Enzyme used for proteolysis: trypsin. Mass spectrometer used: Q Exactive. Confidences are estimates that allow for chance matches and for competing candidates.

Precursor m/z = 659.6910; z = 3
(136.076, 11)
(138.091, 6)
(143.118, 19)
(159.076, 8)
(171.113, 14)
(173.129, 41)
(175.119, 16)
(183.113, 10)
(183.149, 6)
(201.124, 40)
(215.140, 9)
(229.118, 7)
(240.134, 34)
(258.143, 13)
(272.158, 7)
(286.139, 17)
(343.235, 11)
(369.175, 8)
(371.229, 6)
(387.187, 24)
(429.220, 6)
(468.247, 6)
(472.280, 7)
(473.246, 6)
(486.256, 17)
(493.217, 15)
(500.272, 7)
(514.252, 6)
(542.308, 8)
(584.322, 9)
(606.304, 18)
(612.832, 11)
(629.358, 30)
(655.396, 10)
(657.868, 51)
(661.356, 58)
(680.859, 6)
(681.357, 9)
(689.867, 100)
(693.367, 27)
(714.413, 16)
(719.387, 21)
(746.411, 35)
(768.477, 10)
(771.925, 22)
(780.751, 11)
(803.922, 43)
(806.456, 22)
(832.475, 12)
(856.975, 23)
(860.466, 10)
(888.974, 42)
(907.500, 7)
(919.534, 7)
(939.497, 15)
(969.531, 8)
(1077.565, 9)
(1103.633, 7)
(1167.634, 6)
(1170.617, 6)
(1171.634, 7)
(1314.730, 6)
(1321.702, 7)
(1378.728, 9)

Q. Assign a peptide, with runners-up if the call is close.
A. VTGLDIGPGPTHIILGNM[Oxidation]R
Confidence: firm

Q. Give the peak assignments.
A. {"175.119": "y1+", "493.217": "y4+", "606.304": "y5+", "719.387": "y6+", "832.475": "y7+", "969.531": "y8+", "1167.634": "y10+", "584.322": "y10++", "612.832": "y11++", "1321.702": "y12+", "661.356": "y12++", "1378.728": "y13+", "689.867": "y13++", "746.411": "y14++", "803.922": "y15++", "860.466": "y16++", "888.974": "y17++", "939.497": "y18++", "201.124": "b2+", "258.143": "b3+", "371.229": "b4+", "486.256": "b5+", "907.500": "b10+", "429.220": "y4-CH4SO+", "542.308": "y5-CH4SO+", "768.477": "y7-CH4SO+", "1103.633": "y10-CH4SO+", "629.358": "y12-CH4SO++", "1314.730": "y13-CH4SO+", "657.868": "y13-CH4SO++", "680.859": "y13-H2O++", "681.357": "y13-NH3++", "714.413": "y14-CH4SO++", "771.925": "y15-CH4SO++", "856.975": "y17-CH4SO++", "183.113": "b2-H2O+", "240.134": "b3-H2O+", "468.247": "b5-H2O+", "173.129": "a2+", "343.235": "a4+", "143.118": "int. GL-CO", "159.076": "int. TG", "171.113": "int. GL", "229.118": "int. LD", "286.139": "int. GLD", "387.187": "int. TGLD"}

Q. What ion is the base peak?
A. m/z 689.867 represents y13++, namely the last 13 residues (GPGPTHIILGNMR), charge 2+.

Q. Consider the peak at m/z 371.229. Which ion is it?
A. At m/z 371.229 the ion is b4+, which denotes the first 4 residues (VTGL), charge 1+.

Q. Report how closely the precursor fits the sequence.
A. Using the theoretical m/z of 659.6911, one obtains an error of -0.1 ppm.